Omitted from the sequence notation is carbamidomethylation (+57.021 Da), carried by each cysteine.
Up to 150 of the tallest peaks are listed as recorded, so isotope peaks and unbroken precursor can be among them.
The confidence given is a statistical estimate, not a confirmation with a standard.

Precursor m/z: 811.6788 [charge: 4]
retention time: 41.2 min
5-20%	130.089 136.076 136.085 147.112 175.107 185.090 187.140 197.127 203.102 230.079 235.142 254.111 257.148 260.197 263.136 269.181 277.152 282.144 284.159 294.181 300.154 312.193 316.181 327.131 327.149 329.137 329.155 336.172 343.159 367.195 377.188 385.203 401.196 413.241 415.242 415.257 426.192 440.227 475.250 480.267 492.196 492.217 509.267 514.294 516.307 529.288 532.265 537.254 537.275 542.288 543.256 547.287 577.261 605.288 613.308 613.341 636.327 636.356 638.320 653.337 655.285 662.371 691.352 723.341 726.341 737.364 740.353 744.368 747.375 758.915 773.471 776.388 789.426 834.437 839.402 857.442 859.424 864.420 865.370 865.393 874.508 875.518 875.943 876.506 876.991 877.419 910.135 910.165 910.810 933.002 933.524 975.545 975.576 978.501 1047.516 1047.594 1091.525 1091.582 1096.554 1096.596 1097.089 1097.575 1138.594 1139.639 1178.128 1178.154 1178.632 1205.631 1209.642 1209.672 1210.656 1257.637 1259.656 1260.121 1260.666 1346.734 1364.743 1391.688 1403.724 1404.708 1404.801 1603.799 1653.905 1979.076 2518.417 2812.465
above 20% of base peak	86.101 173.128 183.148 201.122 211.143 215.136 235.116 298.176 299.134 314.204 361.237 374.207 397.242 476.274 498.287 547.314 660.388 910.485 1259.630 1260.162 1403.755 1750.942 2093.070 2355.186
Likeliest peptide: SLITTPIYYVNDIPHIGHAYTTLIADTLK
Probability: 0.99
Competing matches: none in contention
PTMs: none
Molecular formula: C151H235N35O44
Calculated monoisotopic mass: 3242.7227 Da
Precursor error: -11.3 ppm
Share of listed intensity explained: 41%
Backbone bonds with an ion: 22 of 28
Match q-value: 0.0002
Order not shown by the fragments: S1-L2, P6-I7, D12-I13, A19-Y20, D26-T27
Ion assignments: y1-NH3 130.089, immonium Y 136.076, y1 147.112, a2 173.128, b2 201.122, y2 260.197, internal-TTP-H2O 282.144, internal-TPI-H2O 294.181, internal-TTP 300.154, internal-TPI 312.193, b3 314.204, internal-NDI 343.159, internal-PIY 374.207, b4-H2O 397.242, internal-ITTP 413.241, b4 415.257, y4 476.274, b5-H2O 498.287, b5 516.307, internal-PIYY 537.275, internal-PHIGH 542.288, y5 547.314, y6 660.388, y14 2+ 758.915, y7 773.471, y24 3+ 910.135, y9 975.576, y20 2+ 1096.596, y20 2+ isotope 1097.089, y21 2+ 1178.128, y21 2+ isotope 1178.632, y11 1209.672, y22 2+ 1259.630, y22 2+ isotope 1260.121, y12 1346.734, y24 2+ 1364.743, y13 1403.755, y15 1653.905, y16 1750.942, y18 1979.076, y19 2093.070, y25-NH3 2812.465

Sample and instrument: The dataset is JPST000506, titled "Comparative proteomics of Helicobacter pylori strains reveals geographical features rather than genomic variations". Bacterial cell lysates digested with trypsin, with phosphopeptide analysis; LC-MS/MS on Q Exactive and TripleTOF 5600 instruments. Sample conditions: organism: Helicobacter pylori. The protein sample was treated with trypsin for digestion.